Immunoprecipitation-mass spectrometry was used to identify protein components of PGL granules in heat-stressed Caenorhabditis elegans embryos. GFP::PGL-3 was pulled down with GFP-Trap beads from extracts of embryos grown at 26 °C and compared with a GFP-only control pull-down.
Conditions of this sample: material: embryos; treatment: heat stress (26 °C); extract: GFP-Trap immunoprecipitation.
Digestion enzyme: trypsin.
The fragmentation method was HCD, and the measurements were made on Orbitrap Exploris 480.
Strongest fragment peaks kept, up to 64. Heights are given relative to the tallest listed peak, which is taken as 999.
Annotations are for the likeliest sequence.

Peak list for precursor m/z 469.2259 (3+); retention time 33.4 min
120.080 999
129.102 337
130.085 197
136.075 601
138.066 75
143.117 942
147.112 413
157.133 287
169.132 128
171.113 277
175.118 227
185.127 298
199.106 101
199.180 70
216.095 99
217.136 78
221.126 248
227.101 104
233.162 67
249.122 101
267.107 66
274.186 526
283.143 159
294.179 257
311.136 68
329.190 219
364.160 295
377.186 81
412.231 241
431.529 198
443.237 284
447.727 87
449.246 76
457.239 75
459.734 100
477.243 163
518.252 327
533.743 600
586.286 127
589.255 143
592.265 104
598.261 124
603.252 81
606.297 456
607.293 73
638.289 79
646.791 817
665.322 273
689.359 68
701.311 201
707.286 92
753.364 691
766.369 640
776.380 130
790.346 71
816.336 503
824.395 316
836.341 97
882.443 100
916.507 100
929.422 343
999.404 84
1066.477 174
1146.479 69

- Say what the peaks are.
  y1 +K = 147.112; y2 +F = 294.179; y3 +Y = 457.239; y4 +E = 586.286; y5 +D = 701.311; y6 +N(deam) = 816.336; y7 +I = 929.422; y8 +H = 1066.477; y8^2+ = 533.743; y9^2+ +E = 598.261; y10^2+ +P = 646.791; y10^3+ = 431.529; b4 = 477.243; y1-H2O = 129.102; y1-NH3 = 130.085; y9-H2O^2+ = 589.255; a4 = 449.246; int PEH = 364.160; int PEHIN(deam) = 592.265; immonium F = 120.080; immonium Y = 136.075

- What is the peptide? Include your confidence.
  IPEHIN(deam)DEYFK (secure)